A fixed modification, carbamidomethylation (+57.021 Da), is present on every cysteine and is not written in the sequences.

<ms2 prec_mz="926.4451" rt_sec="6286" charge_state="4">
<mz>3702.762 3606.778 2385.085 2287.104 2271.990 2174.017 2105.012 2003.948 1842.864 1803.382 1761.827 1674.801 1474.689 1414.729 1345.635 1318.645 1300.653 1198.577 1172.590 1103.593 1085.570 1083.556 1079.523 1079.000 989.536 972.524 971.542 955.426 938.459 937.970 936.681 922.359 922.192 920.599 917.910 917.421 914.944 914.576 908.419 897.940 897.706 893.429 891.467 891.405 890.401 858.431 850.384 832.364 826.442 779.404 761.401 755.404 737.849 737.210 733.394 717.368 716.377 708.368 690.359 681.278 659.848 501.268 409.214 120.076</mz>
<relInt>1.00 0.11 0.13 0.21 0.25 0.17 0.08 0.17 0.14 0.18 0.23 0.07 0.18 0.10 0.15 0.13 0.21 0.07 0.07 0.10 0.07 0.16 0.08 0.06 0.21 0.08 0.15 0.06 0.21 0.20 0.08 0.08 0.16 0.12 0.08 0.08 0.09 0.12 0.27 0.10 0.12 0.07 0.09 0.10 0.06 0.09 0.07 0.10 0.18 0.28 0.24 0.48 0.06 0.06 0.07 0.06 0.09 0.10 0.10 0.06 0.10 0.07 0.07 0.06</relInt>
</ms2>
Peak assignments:
* 659.848 = b13^2
* 690.359 = b7-18
* 708.368 = b7
* 716.377 = b14^2
* 737.849 = y12^2
* 755.404 = y6
* 761.401 = b8-18
* 779.404 = b8
* 826.442 = y7
* 858.431 = b9-18
* 914.944 = b17^2
* 922.192 = precursor-17^4
* 937.970 = y16^2
* 971.542 = b10-18
* 989.536 = b10
* 1083.556 = y9
* 1085.570 = b11-18
* 1103.593 = b11
* 1172.590 = b12-18
* 1198.577 = y10
* 1300.653 = b13-18
* 1345.635 = y11
* 1414.729 = b14-17
* 1474.689 = y12
* 1674.801 = y14
* 1761.827 = y15
* 2003.948 = y17
* 2105.012 = y18
* 2174.017 = y19-98
* 2271.990 = y19
* 2287.104 = y20-98
* 2385.085 = y20
* 3702.762 = precursor
Match: EGLASIHAPINSQLS(ph)TELSTVEFDEQAPEERPK
Estimated probability: 0.70
Also possible: EGLASIHAPINSQLST(ph)ELSTVEFDEQAPEERPK (prob. 0.25)
Too few site-determining ions to place the modification firmly.

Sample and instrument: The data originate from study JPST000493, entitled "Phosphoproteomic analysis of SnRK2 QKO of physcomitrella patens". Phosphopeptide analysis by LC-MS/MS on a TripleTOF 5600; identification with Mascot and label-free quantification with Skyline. Peptides were produced with trypsin as the protease. Instrument used: TripleTOF 5600.